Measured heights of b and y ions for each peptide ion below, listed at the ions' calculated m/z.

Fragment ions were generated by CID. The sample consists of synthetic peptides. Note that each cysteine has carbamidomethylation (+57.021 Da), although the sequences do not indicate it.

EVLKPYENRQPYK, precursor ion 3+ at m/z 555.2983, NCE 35
229.118	1	b2+
403.219	16	y6++
407.229	2	y3+
535.287	1	y4+
549.272	100	y8++
597.799	23	y9++
629.333	2	b10++
661.846	10	y10++
677.859	2	b11++
718.388	20	y11++
759.391	7	b12++
767.922	2	y12++
859.456	2	b7+

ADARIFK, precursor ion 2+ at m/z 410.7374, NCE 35
147.113	3	y1+
294.181	2	y2+
317.705	100	y5++
375.219	3	y6++
527.294	3	b5+
634.404	3	y5+
674.362	10	b6+

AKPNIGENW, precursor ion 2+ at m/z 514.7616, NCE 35
200.139	29	b2+
205.097	11	y1+
206.121	1	b4++
319.140	12	y2+
411.235	3	b4+
412.717	2	b8++
448.183	1	y3+
479.243	3	y8++
505.204	30	y4+
524.319	9	b5+
581.341	1	b6+
618.288	6	y5+
710.383	13	b7+
824.426	24	b8+
829.384	100	y7+

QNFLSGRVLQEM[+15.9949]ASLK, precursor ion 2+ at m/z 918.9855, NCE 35
347.229	12	y3+
390.177	8	b3+
418.266	12	y4+
468.247	4	y8++
565.301	17	y5+
572.317	8	b10++
595.832	8	y10++
624.342	4	y11++
636.838	4	b11++
667.858	33	y12++
694.344	21	y6+
710.356	21	b12++
724.401	8	y13++
745.875	17	b13++
789.391	29	b14++
797.935	38	y14++
803.416	21	b7+
822.403	25	y7+
845.933	25	b15++
854.956	71	y15++
902.484	100	b8+
935.487	8	y8+
1015.568	42	b9+
1034.555	8	y9+
1143.627	25	b10+
1190.656	4	y10+
1247.678	8	y11+
1272.670	33	b11+
1334.710	17	y12+
1419.705	12	b12+
1447.794	4	y13+
1490.742	12	b13+
1577.774	8	b14+
1690.858	4	b15+

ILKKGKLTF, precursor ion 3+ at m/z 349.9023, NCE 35
166.086	21	y1+
227.175	7	b2+
242.186	6	b4++
267.134	2	y2+
334.745	50	b6++
380.218	1	y3+
391.287	2	b7++
411.266	50	y7++
441.810	54	b8++
467.808	100	y8++
565.334	5	y5+
693.429	8	y6+

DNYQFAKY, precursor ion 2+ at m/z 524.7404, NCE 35
182.081	48	y1+
230.077	28	b2+
264.644	2	y4++
310.176	81	y2+
328.674	1	y5++
381.213	31	y3+
393.140	26	b3+
410.205	17	y6++
434.203	33	b7++
467.227	13	y7++
528.282	5	y4+
656.340	67	y5+
668.267	36	b5+
739.305	100	b6+
819.404	49	y6+
867.400	100	b7+

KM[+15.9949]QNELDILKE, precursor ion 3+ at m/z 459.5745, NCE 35
148.060	18	y1+
251.665	4	y4++
259.623	4	b4++
276.138	15	b2+
309.179	7	y5++
324.145	33	b5++
365.721	13	y6++
380.687	53	b6++
389.239	38	y3+
404.196	3	b3+
430.242	6	y7++
438.200	52	b7++
487.264	4	y8++
494.742	29	b8++
502.324	27	y4+
518.239	3	b4+
551.284	25	b9++
615.332	79	b10++
617.350	100	y5+
624.811	8	y10++
647.282	44	b5+
730.435	17	y6+
760.366	8	b6+
875.393	8	b7+
988.477	2	b8+
1101.561	11	b9+